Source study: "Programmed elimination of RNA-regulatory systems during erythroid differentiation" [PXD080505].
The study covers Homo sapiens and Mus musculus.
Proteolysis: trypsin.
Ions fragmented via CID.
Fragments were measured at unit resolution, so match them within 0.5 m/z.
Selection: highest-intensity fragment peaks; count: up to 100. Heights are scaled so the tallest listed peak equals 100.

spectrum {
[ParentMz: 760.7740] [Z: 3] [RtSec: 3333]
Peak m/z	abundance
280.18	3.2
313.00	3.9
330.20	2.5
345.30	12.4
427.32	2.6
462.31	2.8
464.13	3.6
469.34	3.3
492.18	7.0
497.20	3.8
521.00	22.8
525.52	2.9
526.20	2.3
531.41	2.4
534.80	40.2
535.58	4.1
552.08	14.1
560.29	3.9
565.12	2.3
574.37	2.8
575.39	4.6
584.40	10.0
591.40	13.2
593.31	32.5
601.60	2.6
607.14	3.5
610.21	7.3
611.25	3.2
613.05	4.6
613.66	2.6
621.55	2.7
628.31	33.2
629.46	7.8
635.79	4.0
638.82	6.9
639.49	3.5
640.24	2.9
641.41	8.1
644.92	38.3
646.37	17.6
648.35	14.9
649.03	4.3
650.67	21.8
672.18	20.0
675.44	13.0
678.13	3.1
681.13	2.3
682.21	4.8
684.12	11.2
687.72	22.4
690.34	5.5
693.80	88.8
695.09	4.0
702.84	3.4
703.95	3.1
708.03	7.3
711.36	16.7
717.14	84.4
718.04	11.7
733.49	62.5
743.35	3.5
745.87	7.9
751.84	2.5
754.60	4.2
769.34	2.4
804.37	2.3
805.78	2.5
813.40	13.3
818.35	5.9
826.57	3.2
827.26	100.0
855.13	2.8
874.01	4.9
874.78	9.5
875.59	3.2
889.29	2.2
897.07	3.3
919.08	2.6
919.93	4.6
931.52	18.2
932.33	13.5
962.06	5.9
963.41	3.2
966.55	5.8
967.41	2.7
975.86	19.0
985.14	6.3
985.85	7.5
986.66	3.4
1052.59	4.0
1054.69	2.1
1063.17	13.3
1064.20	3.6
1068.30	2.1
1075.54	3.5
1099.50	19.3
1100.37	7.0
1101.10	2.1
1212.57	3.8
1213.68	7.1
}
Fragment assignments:
531.41  y5+
628.31  y6+
1099.50  y8+
675.44  y10++
560.29  b3+
931.52  b7+
534.80  b8++
591.40  b9++
648.35  b10++
827.26  b11++
584.40  b12+++
975.86  b14++
650.67  b14+++
693.80  b15+++
717.14  b16+++
330.20  a1+
629.46  y6+ isotope
932.33  b7+ isotope
1100.37  y8+ isotope
Top hit: [TMT6plex]-QTTSNLGHLNK[TMT6plex]PSIQAL
Confidence: 99%
Modifications: a TMT 6/10/11-plex tag on the N-terminus and a TMT 6/10/11-plex tag on K11
Molecular formula: C94[13C]8H172N26[15N]2O30
Theoretical neutral mass: 2279.3003 Da
Explained intensity: 47%
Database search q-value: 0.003
Precursor neutral mass: 2279.300 Da